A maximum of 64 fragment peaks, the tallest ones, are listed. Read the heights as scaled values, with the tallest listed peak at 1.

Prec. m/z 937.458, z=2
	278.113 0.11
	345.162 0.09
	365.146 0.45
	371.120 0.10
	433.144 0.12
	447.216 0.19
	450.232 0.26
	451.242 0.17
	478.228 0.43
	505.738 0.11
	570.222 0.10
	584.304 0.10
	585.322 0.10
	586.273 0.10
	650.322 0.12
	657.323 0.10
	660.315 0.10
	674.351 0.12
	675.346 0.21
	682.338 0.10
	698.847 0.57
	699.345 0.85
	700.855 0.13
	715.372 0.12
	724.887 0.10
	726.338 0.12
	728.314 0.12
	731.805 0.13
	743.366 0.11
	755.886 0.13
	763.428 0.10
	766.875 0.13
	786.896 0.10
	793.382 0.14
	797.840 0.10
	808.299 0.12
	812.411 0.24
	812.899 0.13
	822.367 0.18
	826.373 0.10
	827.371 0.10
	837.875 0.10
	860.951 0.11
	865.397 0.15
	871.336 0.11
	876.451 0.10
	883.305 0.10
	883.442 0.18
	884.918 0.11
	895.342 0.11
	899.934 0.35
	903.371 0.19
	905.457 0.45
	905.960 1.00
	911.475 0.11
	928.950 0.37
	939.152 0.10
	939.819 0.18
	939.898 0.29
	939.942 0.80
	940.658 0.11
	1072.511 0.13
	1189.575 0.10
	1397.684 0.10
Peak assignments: y4+ = 447.216, y7+ +M[+15.9949]VE = 822.367, y9+ +HL = 1072.511, y12++ +VGA = 650.322, y13++ +P = 698.847, y15++ +NL = 812.411, b3+ +SYN = 365.146, b4+ +L = 478.228, b6+ +PV = 674.351, b6-NH3+ = 657.323, a4+ = 450.232, precursor-CH4SO++ = 905.457, precursor-NH3++ = 928.950, y13++ isotope = 699.345
Sequences that fit:
* SYNLPVGAHLM[+15.9949]VENGEK (confident, 99%)
Molecular formula: C81H128N22O27S
Calculated mass: 1872.9040 Da
Explained intensity: 36%
Observed mass: 1872.901 Da
Residues whose order the peaks leave open: S1-Y2, G7-A8, H9-L10, M11-E13, N14-K17

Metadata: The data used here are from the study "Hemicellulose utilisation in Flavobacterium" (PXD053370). The biological source of the sample is Flavobacterium sp. F52. The sample: material: whole cells; medium: minimal A medium with glucose. For digestion, trypsin was used. Measured on Orbitrap Fusion.